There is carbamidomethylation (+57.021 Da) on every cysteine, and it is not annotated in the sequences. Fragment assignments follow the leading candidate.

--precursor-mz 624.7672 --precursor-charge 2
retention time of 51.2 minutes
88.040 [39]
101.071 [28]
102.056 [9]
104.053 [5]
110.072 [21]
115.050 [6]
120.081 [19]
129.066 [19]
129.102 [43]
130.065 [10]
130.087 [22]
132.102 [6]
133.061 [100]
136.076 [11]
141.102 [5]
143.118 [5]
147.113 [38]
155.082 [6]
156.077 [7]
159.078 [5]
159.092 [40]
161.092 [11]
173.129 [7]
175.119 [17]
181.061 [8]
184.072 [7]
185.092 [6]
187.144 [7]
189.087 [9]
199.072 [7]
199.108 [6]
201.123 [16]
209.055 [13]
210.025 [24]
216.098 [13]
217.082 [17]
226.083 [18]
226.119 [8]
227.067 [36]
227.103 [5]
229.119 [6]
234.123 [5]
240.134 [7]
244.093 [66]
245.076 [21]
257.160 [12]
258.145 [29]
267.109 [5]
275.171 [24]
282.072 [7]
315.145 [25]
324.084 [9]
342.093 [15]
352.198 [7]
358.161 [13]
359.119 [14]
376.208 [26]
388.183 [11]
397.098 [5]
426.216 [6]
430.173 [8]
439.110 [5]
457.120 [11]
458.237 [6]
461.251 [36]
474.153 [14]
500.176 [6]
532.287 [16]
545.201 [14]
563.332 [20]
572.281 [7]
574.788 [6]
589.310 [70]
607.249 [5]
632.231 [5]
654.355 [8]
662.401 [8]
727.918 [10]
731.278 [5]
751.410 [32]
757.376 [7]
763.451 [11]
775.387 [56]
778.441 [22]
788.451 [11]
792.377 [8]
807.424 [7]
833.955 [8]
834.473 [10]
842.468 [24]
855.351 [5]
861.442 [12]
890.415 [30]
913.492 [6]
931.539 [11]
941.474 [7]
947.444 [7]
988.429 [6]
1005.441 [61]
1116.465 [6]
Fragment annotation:
147.113: y1+
275.171: y2+
461.251: y3+
532.287: y4+
589.310: y5+
775.387: y6+
890.415: y7+
1005.441: y8+
244.093: b2+
359.119: b3+
129.102: y1-H2O+
130.087: y1-NH3+
257.160: y2-H2O+
258.145: y2-NH3+
572.281: y5-NH3+
1116.465: y9-NH3+
226.083: b2-H2O+
227.067: b2-NH3+
342.093: b3-NH3+
457.120: b4-NH3+
88.040: a1+
216.098: a2+
129.066: internal GA
315.145: internal WQ
430.173: internal DWGA
545.201: internal QDDW
101.071: imm. Q
159.092: imm. W
What it could be:
#1 DQDDWGAWQK [99%]
Mods: none
Chemical formula: C55H73N15O19
Precursor error: -0.7 ppm
Share of listed intensity explained: 50%
Observed mass: 1247.520 Da

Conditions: The origin of the sample is Homo sapiens. Experimental condition: material: lung tissue; clinical group: lung adenocarcinoma tumor; method: nanoLC-MS/MS, Q Exactive Plus, data-dependent, label-free. Note that fragmentation was by HCD.